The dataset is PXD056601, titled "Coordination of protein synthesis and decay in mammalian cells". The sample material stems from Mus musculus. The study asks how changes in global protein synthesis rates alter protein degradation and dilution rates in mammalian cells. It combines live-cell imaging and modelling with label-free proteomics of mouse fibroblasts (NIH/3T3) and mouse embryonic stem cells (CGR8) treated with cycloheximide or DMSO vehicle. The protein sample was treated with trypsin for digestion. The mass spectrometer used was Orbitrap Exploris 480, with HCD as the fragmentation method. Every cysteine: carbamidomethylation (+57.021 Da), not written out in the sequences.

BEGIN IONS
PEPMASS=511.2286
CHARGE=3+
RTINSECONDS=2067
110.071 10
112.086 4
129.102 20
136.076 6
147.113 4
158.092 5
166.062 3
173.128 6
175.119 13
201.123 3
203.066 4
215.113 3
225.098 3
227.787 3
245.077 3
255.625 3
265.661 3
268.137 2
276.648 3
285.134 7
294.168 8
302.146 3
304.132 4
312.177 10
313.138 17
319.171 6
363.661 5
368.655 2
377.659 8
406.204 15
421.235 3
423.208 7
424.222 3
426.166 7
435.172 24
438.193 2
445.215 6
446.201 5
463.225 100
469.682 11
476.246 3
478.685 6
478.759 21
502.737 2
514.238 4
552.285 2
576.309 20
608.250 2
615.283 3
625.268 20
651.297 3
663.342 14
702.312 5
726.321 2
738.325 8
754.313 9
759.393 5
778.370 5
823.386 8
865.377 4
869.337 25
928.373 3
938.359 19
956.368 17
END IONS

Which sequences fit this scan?
RHESDEDSLGSSGR, 99%

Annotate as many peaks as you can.
110.07 is imm H | 112.09 is imm R-NH3 | 158.09 is y1-NH3+ | 173.13 is int SL-CO | 175.12 is y1+ | 201.12 is int SL | 203.07 is int SD | 215.11 is y2-NH3+ | 245.08 is int DE | 255.63 is b4++ | 294.17 is b2+ | 302.15 is y3-NH3+ | 304.13 is b5-H2O++ | 313.14 is b5++ | 319.17 is y3+ | 368.66 is b6-H2O++ | 377.66 is b6++ | 406.20 is y4+ | 423.21 is b3+ | 426.17 is b7-H2O++ | 435.17 is b7++ | 445.22 is y5-H2O+ | 446.20 is y5-NH3+ | 463.23 is y5+ | 469.68 is b8-H2O++ | 478.69 is b8++ | 576.31 is y6+ | 625.27 is b5+ | 663.34 is y7+ | 726.32 is a6+ | 754.31 is b6+ | 778.37 is y8+ | 869.34 is b7+ | 928.37 is a8+ | 938.36 is b8-H2O+ | 956.37 is b8+
Looks chimeric with: KGTHQLYSTSHDR [z=3] - 514.24 is y4+ | 552.29 is b5+ | 615.28 is y5+ | 702.31 is y6+ | 865.38 is y7+